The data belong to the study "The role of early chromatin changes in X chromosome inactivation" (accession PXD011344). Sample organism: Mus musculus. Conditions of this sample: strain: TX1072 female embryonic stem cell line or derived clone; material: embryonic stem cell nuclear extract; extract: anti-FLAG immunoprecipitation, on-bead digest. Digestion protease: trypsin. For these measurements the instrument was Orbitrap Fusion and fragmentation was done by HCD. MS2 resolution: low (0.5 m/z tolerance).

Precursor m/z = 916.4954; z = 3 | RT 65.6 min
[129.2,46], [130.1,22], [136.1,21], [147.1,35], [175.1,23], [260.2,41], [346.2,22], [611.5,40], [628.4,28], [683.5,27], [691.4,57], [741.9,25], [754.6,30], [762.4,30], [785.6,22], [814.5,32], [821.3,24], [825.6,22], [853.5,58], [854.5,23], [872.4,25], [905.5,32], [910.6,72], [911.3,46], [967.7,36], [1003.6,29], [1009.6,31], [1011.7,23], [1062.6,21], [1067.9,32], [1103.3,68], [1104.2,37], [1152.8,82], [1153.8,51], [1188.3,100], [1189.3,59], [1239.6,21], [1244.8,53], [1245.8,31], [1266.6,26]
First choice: RGDQIIAVNGQSLEGVTHEEAVAILK, confident, 99%
Mods: none
Molecular formula: C118H199N35O40
Theoretical neutral mass: 2746.4614 Da
Mass error: +1.1 ppm
Cleavages seen: 14 of 25
Precursor neutral mass: 2746.464 Da
Stretches of unproven order: R1-I6, G10-S12, L13-E14, G15-T17
Peak identities: 147.1 is y(1) | 260.2 is y(2) | 872.4 is y(8) | 1009.6 is y(9) | 1266.6 is y(12) | 683.5 is b(6) | 754.6 is b(7) | 853.5 is b(8) | 967.7 is b(9) | 1239.6 is b(12) | 1067.9 is b(20)²⁺ | 1103.3 is b(21)²⁺ | 1152.8 is b(22)²⁺ | 1188.3 is b(23)²⁺ | 1244.8 is b(24)²⁺ | 825.6 is a(8) | 129.2 is a(1) or y(1)-H2O | 910.6 is prec-H2O³⁺